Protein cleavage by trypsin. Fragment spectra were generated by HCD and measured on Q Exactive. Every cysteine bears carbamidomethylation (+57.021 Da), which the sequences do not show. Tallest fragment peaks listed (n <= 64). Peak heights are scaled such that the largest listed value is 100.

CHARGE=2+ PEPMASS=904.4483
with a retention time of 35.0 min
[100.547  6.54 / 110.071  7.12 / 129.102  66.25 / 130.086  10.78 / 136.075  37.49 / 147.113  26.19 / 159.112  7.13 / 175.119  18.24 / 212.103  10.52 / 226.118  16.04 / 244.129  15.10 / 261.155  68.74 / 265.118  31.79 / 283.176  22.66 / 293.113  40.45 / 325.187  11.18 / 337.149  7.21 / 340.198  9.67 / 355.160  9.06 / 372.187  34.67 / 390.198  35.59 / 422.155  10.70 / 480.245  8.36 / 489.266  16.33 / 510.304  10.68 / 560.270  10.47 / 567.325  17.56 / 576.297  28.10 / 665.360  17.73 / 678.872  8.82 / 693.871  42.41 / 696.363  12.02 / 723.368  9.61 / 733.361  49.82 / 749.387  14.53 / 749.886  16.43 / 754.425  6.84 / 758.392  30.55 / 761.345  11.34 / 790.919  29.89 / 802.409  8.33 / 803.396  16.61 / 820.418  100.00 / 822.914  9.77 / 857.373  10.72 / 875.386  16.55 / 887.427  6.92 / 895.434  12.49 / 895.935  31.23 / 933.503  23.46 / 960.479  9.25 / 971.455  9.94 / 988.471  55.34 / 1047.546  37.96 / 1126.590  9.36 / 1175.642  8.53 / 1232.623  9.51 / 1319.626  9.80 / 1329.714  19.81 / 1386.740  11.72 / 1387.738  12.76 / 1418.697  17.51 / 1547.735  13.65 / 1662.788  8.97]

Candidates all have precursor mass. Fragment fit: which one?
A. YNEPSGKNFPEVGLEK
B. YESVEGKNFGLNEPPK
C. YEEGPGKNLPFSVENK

C fits best.

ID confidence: 99%
Assignments: 129.102 (y1-H2O) | 130.086 (y1-NH3) | 136.075 (immonium Y) | 147.113 (y1) | 212.103 (int GPG) | 244.129 (y2-NH3) | 261.155 (y2) | 265.118 (a2) | 283.176 (int PGK) | 293.113 (b2) | 325.187 (int NLP) | 340.198 (int GPGK) | 372.187 (y3-H2O) | 390.198 (y3) | 422.155 (b3) | 489.266 (y4) | 510.304 (int PGKNL) | 560.270 (int PFSVE) | 576.297 (y5) | 665.360 (y12++) | 693.871 (y13++) | 723.368 (y6) | 749.387 (y14-H2O++) | 749.886 (y14-NH3++) | 758.392 (y14++) | 761.345 (b7) | 802.409 (y7-H2O) | 803.396 (y7-NH3) | 820.418 (y7) | 822.914 (y15++) | 857.373 (b8-H2O) | 875.386 (b8) | 895.434 (precursor-H2O++) | 895.935 (precursor-NH3++) | 933.503 (y8) | 960.479 (a9) | 971.455 (b9-NH3) | 988.471 (b9) | 1047.546 (y9) | 1175.642 (y10) | 1319.626 (b12) | 1329.714 (y12) | 1386.740 (y13) | 1387.738 (y13 M+1) | 1418.697 (b13) | 1547.735 (b14)